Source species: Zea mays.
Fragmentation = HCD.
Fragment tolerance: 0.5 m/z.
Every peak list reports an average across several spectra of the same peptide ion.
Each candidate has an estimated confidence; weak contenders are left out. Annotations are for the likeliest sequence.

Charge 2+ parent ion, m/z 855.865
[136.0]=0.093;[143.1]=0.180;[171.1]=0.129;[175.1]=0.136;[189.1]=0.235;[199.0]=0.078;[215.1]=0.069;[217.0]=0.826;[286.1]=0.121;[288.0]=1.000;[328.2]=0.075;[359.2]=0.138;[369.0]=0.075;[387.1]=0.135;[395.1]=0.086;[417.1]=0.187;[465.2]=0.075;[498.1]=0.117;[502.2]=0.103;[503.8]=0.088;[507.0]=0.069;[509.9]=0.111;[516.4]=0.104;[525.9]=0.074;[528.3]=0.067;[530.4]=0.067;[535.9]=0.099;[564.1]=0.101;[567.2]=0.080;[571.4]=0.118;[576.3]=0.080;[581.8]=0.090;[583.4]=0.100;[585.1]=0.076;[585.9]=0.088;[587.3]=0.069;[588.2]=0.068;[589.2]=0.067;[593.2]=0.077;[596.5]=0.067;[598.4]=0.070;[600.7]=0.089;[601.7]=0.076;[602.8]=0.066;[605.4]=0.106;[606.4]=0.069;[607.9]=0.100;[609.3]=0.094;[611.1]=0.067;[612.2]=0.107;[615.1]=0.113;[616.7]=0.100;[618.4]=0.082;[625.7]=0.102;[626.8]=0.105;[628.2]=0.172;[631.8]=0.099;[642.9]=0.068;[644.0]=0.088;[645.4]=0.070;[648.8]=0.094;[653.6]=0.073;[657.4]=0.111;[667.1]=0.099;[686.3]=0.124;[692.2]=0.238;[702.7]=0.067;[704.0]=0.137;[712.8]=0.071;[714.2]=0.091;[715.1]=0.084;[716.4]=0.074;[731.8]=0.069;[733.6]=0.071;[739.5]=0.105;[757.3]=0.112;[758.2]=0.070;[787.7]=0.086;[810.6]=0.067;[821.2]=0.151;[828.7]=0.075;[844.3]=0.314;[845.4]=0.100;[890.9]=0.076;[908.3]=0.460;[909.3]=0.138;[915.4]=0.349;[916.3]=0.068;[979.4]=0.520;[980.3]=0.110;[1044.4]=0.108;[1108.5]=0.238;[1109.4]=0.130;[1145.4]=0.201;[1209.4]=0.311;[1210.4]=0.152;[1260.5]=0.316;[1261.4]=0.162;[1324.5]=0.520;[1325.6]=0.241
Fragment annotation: 175.1 is y1+ +R | 417.1 is y3+ +NQ | 564.1 is y4+ +M(ox) | 692.2 is y5+ +Q | 821.2 is y6+ +E | 908.3 is y7+ +S | 979.4 is y8+ +A | 1108.5 is y9+ +E | 1209.4 is y10+ +T | 605.4 is y10++ | 1324.5 is y11+ +D | 217.0 is b2+ +SE | 288.0 is b3+ +A | 387.1 is b4+ +V | 502.2 is b5+ +D | 286.1 is y2-NH3+ | 199.0 is b2-H2O+ | 369.0 is b4-H2O+ | 585.1 is b6-H2O+ | 714.2 is b7-H2O+ | 189.1 is a2+ | 359.2 is a4+ | 909.3 is y7+ iso1 | 980.3 is y8+ iso1 | 1109.4 is y9+ iso1 | 1210.4 is y10+ iso1 | 1325.6 is y11+ iso1
Match: SEAVDTEASEQM(ox)NQR, probability 99%
PTMs: oxidation on M12; Formula: C65H107N21O31S; Calculated monoisotopic mass: 1709.7163 Da; Share of listed intensity explained: 47%